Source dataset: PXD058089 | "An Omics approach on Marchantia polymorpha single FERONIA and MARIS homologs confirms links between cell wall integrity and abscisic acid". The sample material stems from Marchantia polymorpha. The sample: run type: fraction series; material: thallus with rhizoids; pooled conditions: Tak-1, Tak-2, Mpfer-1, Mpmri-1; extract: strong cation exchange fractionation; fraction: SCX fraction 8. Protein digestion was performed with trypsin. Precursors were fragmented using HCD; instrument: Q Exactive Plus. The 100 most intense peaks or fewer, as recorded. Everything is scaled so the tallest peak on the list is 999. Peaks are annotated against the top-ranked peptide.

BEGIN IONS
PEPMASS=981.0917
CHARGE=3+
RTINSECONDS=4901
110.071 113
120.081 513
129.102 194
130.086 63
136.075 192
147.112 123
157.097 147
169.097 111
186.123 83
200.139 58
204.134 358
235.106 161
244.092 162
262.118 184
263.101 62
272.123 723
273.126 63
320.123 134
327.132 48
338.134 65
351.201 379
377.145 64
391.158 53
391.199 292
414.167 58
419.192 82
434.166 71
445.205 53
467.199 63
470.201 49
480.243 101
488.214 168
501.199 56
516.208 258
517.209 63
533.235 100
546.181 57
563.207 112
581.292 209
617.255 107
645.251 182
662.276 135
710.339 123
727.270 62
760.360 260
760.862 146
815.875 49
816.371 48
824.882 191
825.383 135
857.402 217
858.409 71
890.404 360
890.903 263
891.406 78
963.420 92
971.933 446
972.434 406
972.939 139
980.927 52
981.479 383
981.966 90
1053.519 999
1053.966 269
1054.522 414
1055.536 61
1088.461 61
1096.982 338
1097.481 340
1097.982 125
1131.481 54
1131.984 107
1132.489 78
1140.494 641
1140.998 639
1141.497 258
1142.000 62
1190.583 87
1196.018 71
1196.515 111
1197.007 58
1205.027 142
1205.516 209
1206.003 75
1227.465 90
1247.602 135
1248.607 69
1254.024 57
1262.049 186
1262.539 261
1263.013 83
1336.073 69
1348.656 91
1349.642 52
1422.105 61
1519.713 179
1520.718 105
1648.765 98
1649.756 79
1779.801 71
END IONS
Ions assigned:
  110.071 imm(H)
  120.081 imm(F)
  129.102 a2
  130.086 y1-17
  136.075 imm(Y)
  147.112 y1
  157.097 b2
  186.123 y2-18
  204.134 y2
  235.106 int(DF-28)
  244.092 int(NE)
  262.118 int(FN)
  263.101 int(DF)
  272.123 b3
  273.126 b3 iso1
  320.123 int(GDF)
  327.132 int(YY)
  338.134 int(SSY)
  351.201 y3
  377.145 int(DFN)
  391.158 int(FNE)
  391.199 a4
  414.167 int(SYY)
  419.192 b4
  434.166 int(GDFN)
  480.243 y4
  501.199 int(SSYY)
  516.208 b5-17
  517.209 b5-17 iso1
  533.235 b5
  581.292 y5
  645.251 b6-17
  662.276 b6
  710.339 y6
  760.360 y14^2+
  760.862 y14^2+ iso1
  815.875 y15-18^2+
  816.371 y15-18^2+ iso1
  824.882 y15^2+
  825.383 y15^2+ iso1
  857.402 y7
  858.409 y7 iso1
  890.404 y16^2+
  890.903 y16^2+ iso1
  891.406 y16^2+ iso2
  963.420 y17-17^2+
  971.933 y17^2+
  972.434 y17^2+ iso1
  972.939 y17^2+ iso2
  1053.519 y9
  1054.522 y9 iso1
  1088.461 y19-17^2+
  1096.982 y19^2+
  1097.481 y19^2+ iso1
  1097.982 y19^2+ iso2
  1131.984 y20-17^2+
  1132.489 y20-17^2+ iso1
  1140.494 y20^2+
  1140.998 y20^2+ iso1
  1141.497 y20^2+ iso2
  1142.000 y20^2+ iso3
  1190.583 y10
  1196.018 y21-18^2+
  1196.515 y21-18^2+ iso1
  1197.007 y21-18^2+ iso2
  1205.027 y21^2+
  1247.602 y11
  1248.607 y11 iso1
  1262.049 y22^2+
  1348.656 y12
  1519.713 y14
  1520.718 y14 iso1
  1648.765 y15
  1649.756 y15 iso1
  1779.801 y16
Putative peptide: VGDFNESSYYMEGNTGHPVFETEFGK
Probability: 0.99
Other contenders: nothing close
Modifications: none
Precursor error: -0.5 ppm
Share of listed intensity explained: 84%
Stretches of unproven order: V1-G2, S8-Y9, G13-N14, P18-V19